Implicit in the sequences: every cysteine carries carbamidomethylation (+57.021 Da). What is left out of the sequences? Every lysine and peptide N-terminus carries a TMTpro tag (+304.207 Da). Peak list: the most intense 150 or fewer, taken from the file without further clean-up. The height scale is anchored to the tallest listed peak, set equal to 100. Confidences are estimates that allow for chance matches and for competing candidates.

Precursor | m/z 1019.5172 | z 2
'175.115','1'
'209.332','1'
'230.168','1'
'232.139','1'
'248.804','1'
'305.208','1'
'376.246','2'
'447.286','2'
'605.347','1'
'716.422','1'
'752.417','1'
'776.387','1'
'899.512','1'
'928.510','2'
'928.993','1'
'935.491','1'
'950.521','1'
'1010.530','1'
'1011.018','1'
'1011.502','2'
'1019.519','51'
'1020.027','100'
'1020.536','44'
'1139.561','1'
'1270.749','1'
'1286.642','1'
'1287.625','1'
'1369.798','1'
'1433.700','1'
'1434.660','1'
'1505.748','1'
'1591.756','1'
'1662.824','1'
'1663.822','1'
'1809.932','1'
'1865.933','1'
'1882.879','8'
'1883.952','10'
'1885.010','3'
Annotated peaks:
175.12  y1
232.14  y2
776.39  y7
1139.56  y10
1286.64  y11
1433.70  y12
1591.76  y14
1662.82  y15
376.25  b1
447.29  b2
605.35  b4
752.42  b5
899.51  b6
1010.53  parent-H2O^2+
1011.02  parent-NH3^2+
1663.82  y15 iso1
Likeliest peptide: AASAFFTYVSLSQEGR, 0.90
Modified residues: only the fixed ones; Formula: C86[13C]7H141N21[15N]2O28; Calculated mass: 2037.0492 Da; Share of listed intensity explained: 8%; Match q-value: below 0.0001; Protein: Cytosolic acyl coenzyme A thioester hydrolase (ACOT7, O00154); Residues: 325-340; Protein's organism: Homo sapiens; Residues whose order the peaks leave open: S3-A4, T7-V9, S10-E14

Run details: Organisms in this study: Homo sapiens and Bos taurus. Experimental condition: strain: Expi293; material: cell line tryptic peptides; treatment: Tris quench. Digested with trypsin. Which instrument and fragmentation? Orbitrap Ascend and HCD.